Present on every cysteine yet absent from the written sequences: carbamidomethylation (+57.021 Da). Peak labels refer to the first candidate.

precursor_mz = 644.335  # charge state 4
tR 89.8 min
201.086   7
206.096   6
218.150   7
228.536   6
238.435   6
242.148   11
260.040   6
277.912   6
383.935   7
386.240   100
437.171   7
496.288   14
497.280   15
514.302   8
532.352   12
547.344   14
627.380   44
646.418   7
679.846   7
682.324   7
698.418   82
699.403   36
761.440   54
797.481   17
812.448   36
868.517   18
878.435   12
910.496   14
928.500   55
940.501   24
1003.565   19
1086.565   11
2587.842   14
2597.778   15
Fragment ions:
mz,ion
386.24,y4
698.42,y7
627.38,y6
812.45,b8
940.50,b9
868.52,y9
797.48,y8
497.28,y5-NH3
242.15,LQ internal
514.30,y5
679.85,b13^2
201.09,AE internal
218.15,y2
Top candidate: AGAEKELLQFAEAMGCAVALQPAAK (prob. 0.90)
Modifications: only the fixed ones | Molecular formula: C112H184N30O35S2 | Bond coverage: 10 of 24 | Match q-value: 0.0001 | Taxon: Sordaria macrospora | Neutral mass: 2573.311 Da | Residues whose order the peaks leave open: A1-L8, F10-A13, M14-C16, P22-A23, A24-K25

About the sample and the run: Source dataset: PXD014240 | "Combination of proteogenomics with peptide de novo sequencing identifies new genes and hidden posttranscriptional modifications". Organism: Sordaria macrospora. Sample conditions: strain: R19027 (wild type); genotype: wild type; genome: PRJNA391581; material: mycelium; time: 7 days; medium: BMM liquid medium; method: trypsin digestion, pH 8. Proteins were proteolysed with trypsin.